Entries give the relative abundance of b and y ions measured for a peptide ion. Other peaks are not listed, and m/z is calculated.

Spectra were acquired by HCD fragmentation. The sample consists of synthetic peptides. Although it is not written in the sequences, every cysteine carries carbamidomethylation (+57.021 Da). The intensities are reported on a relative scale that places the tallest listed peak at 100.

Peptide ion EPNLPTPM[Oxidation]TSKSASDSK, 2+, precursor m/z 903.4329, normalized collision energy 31
<peaks>
234.145  29 (y2)
341.146  28 (b3)
454.230  36 (b4)
577.772  24 (y11++)
594.273  8 (y6)
676.822  51 (y13++)
733.364  16 (y14++)
838.912  27 (y16++)
1154.536  52 (y11)
1352.636  100 (y13)
</peaks>

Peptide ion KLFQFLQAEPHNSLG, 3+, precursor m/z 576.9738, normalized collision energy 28
<peaks>
189.123  13 (y2)
242.186  25 (b2)
332.694  7 (b5++)
453.266  12 (b7++)
488.784  12 (b8++)
517.313  23 (b4)
527.257  12 (y5)
624.310  94 (y6)
664.382  97 (b5)
727.383  16 (b12++)
744.367  8 (y13++)
770.899  100 (b13++)
777.466  51 (b6)
824.390  54 (y8)
827.441  14 (b14++)
905.524  19 (b7)
952.448  17 (y9)
</peaks>

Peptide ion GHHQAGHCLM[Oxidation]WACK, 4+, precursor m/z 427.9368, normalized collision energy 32
<peaks>
147.113  25 (y1)
166.577  5 (b3++)
195.088  71 (b2)
230.606  11 (b4++)
242.446  3 (b7+++)
266.125  18 (b5++)
282.634  2 (y4++)
294.635  3 (b6++)
295.789  29 (b8+++)
307.143  87 (y2)
332.147  25 (b3)
333.484  14 (b9+++)
356.151  2 (y5++)
363.165  51 (b7++)
378.181  76 (y3)
382.496  7 (b10+++)
412.693  5 (y6++)
443.180  100 (b8++)
460.205  10 (b4)
468.201  5 (b12+++)
499.722  41 (b9++)
505.553  2 (y12+++)
531.242  10 (b5)
551.240  3 (y13+++)
561.238  3 (y8++)
564.260  65 (y4)
573.240  39 (b10++)
588.264  10 (b6)
589.749  4 (y9++)
625.267  4 (y10++)
666.280  2 (b11++)
711.295  17 (y5)
725.323  11 (b7)
824.379  3 (y6)
984.410  4 (y7)
</peaks>

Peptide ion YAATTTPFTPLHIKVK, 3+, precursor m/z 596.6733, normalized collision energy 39
<peaks>
147.113  43 (y1)
235.108  100 (b2)
246.181  18 (y2)
306.145  13 (b3)
312.713  3 (y5++)
374.276  21 (y3)
407.193  3 (b4)
417.782  12 (y7++)
468.305  6 (y8++)
487.360  16 (y4)
590.366  14 (y10++)
624.419  26 (y5)
651.330  3 (b12++)
737.503  4 (y6)
821.454  3 (b15++)
834.556  53 (y7)
935.604  24 (y8)
1082.672  12 (y9)
1179.725  32 (y10)
1280.772  3 (y11)
</peaks>

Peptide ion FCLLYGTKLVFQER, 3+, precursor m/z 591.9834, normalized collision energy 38
<peaks>
175.119  30 (y1)
304.162  6 (y2)
308.106  65 (b2)
421.190  18 (b3)
432.220  25 (y3)
460.272  10 (y7++)
510.795  4 (y8++)
534.274  2 (b4)
539.306  13 (y9++)
579.289  73 (y4)
598.331  1 (b10++)
620.838  43 (y10++)
677.380  22 (y11++)
678.357  100 (y5)
733.922  12 (y12++)
791.441  94 (y6)
813.937  6 (y13++)
919.536  29 (y7)
1020.584  14 (y8)
1077.605  53 (y9)
1096.586  1 (b9)
1240.668  36 (y10)
1353.753  8 (y11)
</peaks>

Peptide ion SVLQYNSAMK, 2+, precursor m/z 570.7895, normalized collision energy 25
<peaks>
147.113  6 (y1)
187.108  64 (b2)
278.153  5 (y2)
300.192  22 (b3)
349.190  2 (y3)
421.197  7 (y7++)
428.250  8 (b4)
436.222  6 (y4)
477.739  100 (y8++)
527.273  2 (y9++)
550.265  20 (y5)
591.314  3 (b5)
705.357  1 (b6)
713.329  87 (y6)
841.387  70 (y7)
863.426  1 (b8)
954.471  96 (y8)
994.466  2 (b9)
</peaks>

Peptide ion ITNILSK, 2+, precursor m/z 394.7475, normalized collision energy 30
<peaks>
147.113  45 (y1)
215.139  19 (b2)
234.145  24 (y2)
329.182  32 (b3)
347.229  31 (y3)
442.266  10 (b4)
460.313  15 (y4)
574.356  45 (y5)
675.404  100 (y6)
</peaks>

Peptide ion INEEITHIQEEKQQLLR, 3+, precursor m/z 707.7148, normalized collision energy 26
<peaks>
175.119  5 (y1)
228.134  27 (b2)
288.203  1 (y2)
357.177  9 (b3)
393.253  2 (y6++)
457.775  4 (y7++)
486.219  9 (b4)
522.296  1 (y8++)
529.346  5 (y4)
586.325  5 (y9++)
642.867  7 (y10++)
657.404  8 (y5)
711.397  15 (y11++)
761.920  44 (y12++)
785.499  4 (y6)
818.462  38 (y13++)
837.410  1 (b7)
882.984  48 (y14++)
947.505  100 (y15++)
950.494  2 (b8)
1004.527  75 (y16++)
1043.584  2 (y8)
1078.553  2 (b9)
1171.643  4 (y9)
1207.595  2 (b10)
</peaks>

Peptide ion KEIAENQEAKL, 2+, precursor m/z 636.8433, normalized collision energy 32
<peaks>
132.102  4 (y1)
258.145  22 (b2)
260.197  64 (y2)
331.234  36 (y3)
343.179  2 (b6++)
351.693  6 (y6++)
371.229  37 (b3)
407.209  5 (b7++)
442.266  20 (b4)
460.277  10 (y4)
471.730  7 (b8++)
507.249  2 (b9++)
508.275  3 (y9++)
571.296  37 (b10++)
571.309  37 (b5)
588.335  7 (y5)
685.352  18 (b6)
702.378  33 (y6)
813.410  25 (b7)
831.421  29 (y7)
902.458  84 (y8)
942.453  53 (b8)
1013.490  100 (b9)
1015.542  92 (y9)
1141.585  4 (b10)
1144.584  64 (y10)
</peaks>

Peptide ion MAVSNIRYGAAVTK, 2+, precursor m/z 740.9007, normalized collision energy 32
<peaks>
147.113  54 (y1)
203.085  52 (b2)
248.160  100 (y2)
302.153  15 (b3)
347.229  19 (y3)
389.185  10 (b4)
418.266  7 (y4)
489.303  3 (y5)
496.753  4 (b9++)
532.271  13 (b10++)
546.812  3 (y10++)
567.790  17 (b11++)
590.328  15 (y11++)
616.312  3 (b6)
639.862  24 (y12++)
667.848  5 (b13++)
675.380  16 (y13++)
709.388  8 (y7)
772.413  7 (b7)
865.489  9 (y8)
935.477  3 (b8)
978.573  5 (y9)
992.498  5 (b9)
1063.535  15 (b10)
1092.616  9 (y10)
1134.572  54 (b11)
1179.648  30 (y11)
1233.641  52 (b12)
1278.716  13 (y12)
1334.688  18 (b13)
1349.754  4 (y13)
</peaks>

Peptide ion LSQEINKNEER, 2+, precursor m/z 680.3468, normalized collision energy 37
<peaks>
175.119  32 (y1)
201.123  10 (b2)
304.162  45 (y2)
329.182  7 (b3)
338.175  3 (y5++)
395.196  9 (y6++)
433.204  11 (y3)
451.738  5 (y7++)
458.225  23 (b4)
516.259  6 (y8++)
547.247  40 (y4)
580.289  7 (y9++)
623.805  32 (y10++)
675.342  36 (y5)
789.385  100 (y6)
813.446  1 (b7)
902.469  72 (y7)
927.489  1 (b8)
1031.512  62 (y8)
1056.532  1 (b9)
1159.570  16 (y9)
1246.602  11 (y10)
</peaks>

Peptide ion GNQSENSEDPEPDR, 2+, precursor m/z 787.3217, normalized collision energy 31
<peaks>
172.072  5 (b2)
175.119  18 (y1)
300.130  6 (b3)
387.199  50 (y3)
613.294  100 (y5)
728.321  20 (y6)
857.364  11 (y7)
944.396  21 (y8)
1058.438  28 (y9)
1187.481  16 (y10)
1274.513  25 (y11)
</peaks>

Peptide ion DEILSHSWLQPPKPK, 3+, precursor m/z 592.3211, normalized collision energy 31
<peaks>
147.113  17 (y1)
244.166  21 (y2)
245.077  49 (b2)
283.687  14 (y5++)
358.161  13 (b3)
469.313  12 (y4)
471.245  8 (b4)
484.727  3 (b8++)
541.269  3 (b9++)
558.277  3 (b5)
566.366  100 (y5)
609.343  9 (y10++)
652.859  11 (y11++)
694.425  6 (y6)
695.336  7 (b6)
709.401  21 (y12++)
765.943  22 (y13++)
782.368  5 (b7)
807.509  4 (y7)
968.447  13 (b8)
993.588  3 (y8)
1080.620  5 (y9)
</peaks>